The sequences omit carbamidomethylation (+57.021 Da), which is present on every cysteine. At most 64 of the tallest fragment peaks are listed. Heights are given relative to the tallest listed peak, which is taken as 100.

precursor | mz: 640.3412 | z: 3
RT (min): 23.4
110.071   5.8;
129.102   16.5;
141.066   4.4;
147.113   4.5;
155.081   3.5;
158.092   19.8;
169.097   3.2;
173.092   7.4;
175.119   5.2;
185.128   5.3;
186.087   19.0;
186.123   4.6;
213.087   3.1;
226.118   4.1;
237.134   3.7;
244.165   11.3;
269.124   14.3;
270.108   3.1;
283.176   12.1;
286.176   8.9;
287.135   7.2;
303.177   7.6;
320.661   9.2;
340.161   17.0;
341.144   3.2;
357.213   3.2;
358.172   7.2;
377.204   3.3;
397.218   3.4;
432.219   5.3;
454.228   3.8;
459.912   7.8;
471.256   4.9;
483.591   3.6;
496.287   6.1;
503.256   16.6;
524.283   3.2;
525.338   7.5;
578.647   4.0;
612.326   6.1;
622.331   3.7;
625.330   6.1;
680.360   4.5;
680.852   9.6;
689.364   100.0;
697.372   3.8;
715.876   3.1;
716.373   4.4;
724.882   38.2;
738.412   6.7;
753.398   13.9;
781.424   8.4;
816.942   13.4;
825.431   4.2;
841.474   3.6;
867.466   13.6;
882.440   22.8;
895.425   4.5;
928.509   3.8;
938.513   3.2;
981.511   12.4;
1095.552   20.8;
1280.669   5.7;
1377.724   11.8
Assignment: NATALAPGKNVEIHAEGAR [confident]
Calculated mass: 1918.0021 Da; Mass error: -0.2 ppm; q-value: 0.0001; From protein: Obscurin (OBSCN, Q5VST9); Location: 2023-2041; Species: Homo sapiens
Ion assignments: [(110.071, "imm(H)"), (155.081, "int(PG)"), (158.092, "a(2)"), (169.097, "int(AP)"), (173.092, "int(AT)"), (175.119, "y(1)"), (185.128, "int(AL)"), (186.087, "b(2)"), (186.123, "int(GK)"), (226.118, "int(APG)"), (269.124, "b(3)-H2O"), (270.108, "b(3)-NH3"), (283.176, "int(PGK)"), (286.176, "int(TAL)"), (287.135, "b(3)"), (303.177, "y(3)"), (320.661, "y(6)++"), (340.161, "b(4)-H2O"), (341.144, "b(4)-NH3"), (357.213, "int(ATAL)"), (358.172, "b(4)"), (377.204, "y(7)++"), (397.218, "int(PGKN)"), (432.219, "y(4)"), (454.228, "b(5)-NH3"), (471.256, "b(5)"), (496.287, "int(PGKNV)"), (503.256, "y(5)"), (524.283, "b(6)-H2O"), (578.647, "y(17)+++"), (612.326, "y(11)++"), (625.330, "int(PGKNVE)"), (680.360, "y(13)-H2O++"), (680.852, "y(13)-NH3++"), (689.364, "y(13)++"), (715.876, "y(14)-H2O++"), (716.373, "y(14)-NH3++"), (724.882, "y(14)++"), (753.398, "y(7)"), (781.424, "y(15)++"), (816.942, "y(16)++"), (867.466, "y(17)++"), (882.440, "y(8)"), (938.513, "b(10)"), (981.511, "y(9)"), (1095.552, "y(10)"), (1280.669, "y(12)"), (1377.724, "y(13)")]

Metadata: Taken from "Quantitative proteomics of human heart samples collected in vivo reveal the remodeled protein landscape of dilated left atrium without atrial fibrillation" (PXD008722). The sample originates from Homo sapiens. Conditions of this sample: material: right atrium biopsy; clinical group: mitral valve regurgitation; fraction: 4. Protein digestion was performed with trypsin. Spectra were acquired by HCD fragmentation; the instrument was Q Exactive.